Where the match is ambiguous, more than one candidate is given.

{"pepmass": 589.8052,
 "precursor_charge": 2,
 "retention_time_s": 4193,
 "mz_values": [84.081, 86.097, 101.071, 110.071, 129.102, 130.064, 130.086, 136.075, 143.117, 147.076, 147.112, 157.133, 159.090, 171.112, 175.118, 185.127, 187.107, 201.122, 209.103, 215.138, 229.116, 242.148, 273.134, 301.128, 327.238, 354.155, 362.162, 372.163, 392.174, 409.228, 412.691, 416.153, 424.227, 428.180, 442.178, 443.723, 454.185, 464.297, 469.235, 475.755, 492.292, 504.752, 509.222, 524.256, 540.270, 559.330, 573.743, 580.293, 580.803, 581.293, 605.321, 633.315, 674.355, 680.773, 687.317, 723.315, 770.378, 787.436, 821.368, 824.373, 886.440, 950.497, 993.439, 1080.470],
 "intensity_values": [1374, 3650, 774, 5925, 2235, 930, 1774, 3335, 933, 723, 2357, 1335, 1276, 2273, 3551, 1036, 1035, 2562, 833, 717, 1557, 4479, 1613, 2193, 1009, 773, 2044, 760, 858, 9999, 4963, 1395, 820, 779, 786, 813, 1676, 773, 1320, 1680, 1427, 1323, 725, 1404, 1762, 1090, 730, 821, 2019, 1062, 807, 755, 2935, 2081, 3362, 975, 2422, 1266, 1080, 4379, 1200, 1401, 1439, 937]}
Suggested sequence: VAAIHYDPHR
Estimated confidence: high
PTMs: none; Calculated mass: 1177.5992 Da; Precursor mass error: -2.9 ppm; Explained intensity: 58%; Bonds covered: 8 of 9; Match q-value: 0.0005; Precursor neutral mass: 1177.596 Da
Annotation: 86.097 imm L/I | 110.071 imm H | 136.075 imm Y | 143.117 a2 | 157.133 internal-AI-CO | 171.112 b2 | 175.118 y1 | 185.127 internal-AI | 242.148 b3 | 273.134 internal-HY-CO | 301.128 internal-HY | 409.228 y3 | 412.691 y6^2+ | 416.153 internal-HYD | 464.297 a5 | 469.235 y7^2+ | 492.292 b5 | 504.752 y8^2+ | 524.256 y4 | 540.270 y9^2+ | 580.803 precursor-H2O^2+ | 581.293 precursor-NH3^2+ | 687.317 y5 | 770.378 b7 | 824.373 y6

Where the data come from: Recorded for this sample: organism: Synechococcus; treatment: cyanophage infection. Digested with trypsin. MS/MS on Q Exactive, fragmentation by HCD.